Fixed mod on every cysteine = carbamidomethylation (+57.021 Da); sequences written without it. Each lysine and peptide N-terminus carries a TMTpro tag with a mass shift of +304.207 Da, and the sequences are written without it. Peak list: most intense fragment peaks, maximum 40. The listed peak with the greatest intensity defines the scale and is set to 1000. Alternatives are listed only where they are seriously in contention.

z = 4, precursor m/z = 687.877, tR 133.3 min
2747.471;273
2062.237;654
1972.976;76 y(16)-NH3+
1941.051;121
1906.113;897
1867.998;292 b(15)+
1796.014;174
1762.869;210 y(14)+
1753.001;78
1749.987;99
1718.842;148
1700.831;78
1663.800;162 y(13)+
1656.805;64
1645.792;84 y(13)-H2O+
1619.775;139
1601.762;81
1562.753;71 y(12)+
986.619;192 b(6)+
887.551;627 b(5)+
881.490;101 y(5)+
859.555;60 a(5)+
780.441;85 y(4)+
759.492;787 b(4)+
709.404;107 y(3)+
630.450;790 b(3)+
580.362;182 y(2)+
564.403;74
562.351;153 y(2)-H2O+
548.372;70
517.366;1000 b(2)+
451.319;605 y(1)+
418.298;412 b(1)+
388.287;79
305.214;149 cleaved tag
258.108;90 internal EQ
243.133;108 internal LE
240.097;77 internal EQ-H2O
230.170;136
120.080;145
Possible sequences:
1. LVLEQVVTSIASVADTAEEK with a calcium ion in place of two protons (+37.947 Da); the site is not settled (0.90)
Protein: Importin-5 (Ipo5, Q8BKC5); Protein positions: 507-526; Taxon: Mus musculus; Observed mass: 2747.479 Da

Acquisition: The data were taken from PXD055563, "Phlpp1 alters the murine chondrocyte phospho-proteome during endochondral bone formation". Source organism: Mus musculus. Conditions of this sample: material: chondrocytes; extract: total protein (unenriched); fraction: 03. Protease used: trypsin. Analysis was carried out on Orbitrap Fusion Lumos.